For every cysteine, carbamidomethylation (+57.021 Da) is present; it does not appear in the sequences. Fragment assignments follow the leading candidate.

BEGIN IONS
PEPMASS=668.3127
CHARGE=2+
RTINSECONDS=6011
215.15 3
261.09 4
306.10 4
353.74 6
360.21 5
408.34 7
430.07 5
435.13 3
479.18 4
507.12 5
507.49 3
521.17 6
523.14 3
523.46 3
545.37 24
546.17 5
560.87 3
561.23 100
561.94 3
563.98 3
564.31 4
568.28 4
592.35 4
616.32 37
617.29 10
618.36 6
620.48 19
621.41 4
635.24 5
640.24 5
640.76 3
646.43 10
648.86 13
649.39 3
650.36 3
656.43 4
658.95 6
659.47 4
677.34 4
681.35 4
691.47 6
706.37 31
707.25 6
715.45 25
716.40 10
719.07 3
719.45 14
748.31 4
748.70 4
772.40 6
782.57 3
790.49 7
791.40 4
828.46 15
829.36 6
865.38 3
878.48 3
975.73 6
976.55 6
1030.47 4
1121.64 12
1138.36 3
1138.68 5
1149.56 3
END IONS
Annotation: 306.10 (y2), 435.13 (y3), 564.31 (y4), 677.34 (y5), 748.31 (y6), 1121.64 (y9), 561.23 (y9²⁺), 215.15 (b2), 772.40 (b7), 1030.47 (b9)
Peptide call: DVPFEAIEEMR [0.99]
Mods: none
Calculated monoisotopic mass: 1334.6177 Da
Precursor error: -5.1 ppm
Bonds covered: 6 of 10
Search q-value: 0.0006
Protein match: GMP synthase (glutamine-hydrolyzing) (AB1Y20_015464, A0AB34K0I9)
Protein's organism: Prymnesium parvum
Observed mass: 1334.611 Da
Stretches of unproven order: D1-V2, P3-E5, M10-R11

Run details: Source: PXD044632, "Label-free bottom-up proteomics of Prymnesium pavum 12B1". The sample under study is from Prymnesium parvum. Sample conditions: strain: 12B1; material: lyophilized cell pellet; extract: tryptic peptides (urea/SDS lysate). The digesting enzyme was trypsin. Fragmentation by CID; spectra measured on Orbitrap Fusion. Fragment masses are of low resolution, good to about 0.5 m/z.